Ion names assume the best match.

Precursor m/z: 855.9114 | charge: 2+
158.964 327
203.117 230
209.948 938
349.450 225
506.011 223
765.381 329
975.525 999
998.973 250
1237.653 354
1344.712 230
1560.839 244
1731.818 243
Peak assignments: 765.381 y_6 | 975.525 y_8
Proposed peptide: FMNLDDPLYANELR - possible
Observed mass: 1709.808 Da

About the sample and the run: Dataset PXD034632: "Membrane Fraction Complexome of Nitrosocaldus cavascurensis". The sample derives from Candidatus Nitrosocaldus cavascurensis. Conditions of this sample: material: cell membrane fraction; medium: freshwater medium with 1 mM ammonium chloride and 1 mM pyruvate; setting: bioreactor batch culture at 68 °C, pH 7.0; extract: n-dodecyl-beta-D-maltoside solubilized membrane proteins, blue-native PAGE gel bands. Digestion: trypsin. Data acquired on Q Exactive HF. Peaks come from MaxQuant's processed lists, in which most multiply charged fragments are given as 1+.